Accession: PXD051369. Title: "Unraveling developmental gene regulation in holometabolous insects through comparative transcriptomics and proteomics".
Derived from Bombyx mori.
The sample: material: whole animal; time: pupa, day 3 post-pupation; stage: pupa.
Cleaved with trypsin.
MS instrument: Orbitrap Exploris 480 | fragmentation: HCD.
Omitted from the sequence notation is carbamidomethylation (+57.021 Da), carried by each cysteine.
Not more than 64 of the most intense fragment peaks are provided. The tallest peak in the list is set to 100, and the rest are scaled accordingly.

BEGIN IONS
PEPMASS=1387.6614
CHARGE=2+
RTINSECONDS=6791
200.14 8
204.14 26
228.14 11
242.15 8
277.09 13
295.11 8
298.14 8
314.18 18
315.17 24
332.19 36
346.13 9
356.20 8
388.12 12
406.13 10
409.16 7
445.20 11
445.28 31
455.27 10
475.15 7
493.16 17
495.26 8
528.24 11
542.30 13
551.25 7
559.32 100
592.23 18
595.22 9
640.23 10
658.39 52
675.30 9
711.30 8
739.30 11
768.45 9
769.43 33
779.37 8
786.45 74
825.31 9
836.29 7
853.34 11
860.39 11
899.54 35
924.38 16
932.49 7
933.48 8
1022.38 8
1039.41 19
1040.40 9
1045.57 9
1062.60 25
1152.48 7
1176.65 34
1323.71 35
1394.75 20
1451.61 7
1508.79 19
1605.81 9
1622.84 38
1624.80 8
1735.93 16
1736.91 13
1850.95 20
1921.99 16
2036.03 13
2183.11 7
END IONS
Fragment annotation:
204.14 y2 +GK
332.19 y3 +Q
445.28 y4 +L
559.32 y5 +N
658.39 y6 +V
786.45 y7 +Q
899.54 y8 +I
1062.60 y9 +Y
1176.65 y10 +N
1323.71 y11 +F
1394.75 y12 +A
1508.79 y13 +N
1622.84 y14 +N
1735.93 y15 +I
1850.95 y16 +D
1921.99 y17 +A
2036.03 y18 +N
2183.11 y19 +F
445.20 b4
592.23 b5 +M(+15.99)
739.30 b6 +F
853.34 b7 +N
924.38 b8 +A
1039.41 b9 +D
1152.48 b10 +I
1451.61 b13 +NNA
314.18 y3-H2O
315.17 y3-NH3
542.30 y5-NH3
769.43 y7-NH3
1045.57 y9-NH3
1605.81 y14-NH3
298.14 b3-H2O
528.24 b5-CH4SO
675.30 b6-CH4SO
860.39 b8-CH4SO
1022.38 b9-NH3
711.30 a6
200.14 IN-CO internal
228.14 IN internal
242.15 IQ internal
277.09 EM(+15.99) internal
295.11 M(+15.99)F internal
346.13 SEE internal
356.20 NLQ internal
409.16 M(+15.99)FN internal
455.27 IQVN internal
493.16 SEEM(+15.99) internal
Proposed peptide: VSEEM(+15.99)FNADINNAFNYIQVNLQGK (near certain)
Chemical formula: C121H184N32O41S
Calculated monoisotopic mass: 2773.3017 Da
Matched intensity: 87%
Bond coverage: 19 of 23
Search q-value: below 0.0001
Protein: EndoU domain-containing protein (101740108, A0A8R2APU2)
Organism: Bombyx mori
Measured neutral mass: 2773.308 Da
Order not fixed by the main ion series: V1-E4, G23-K24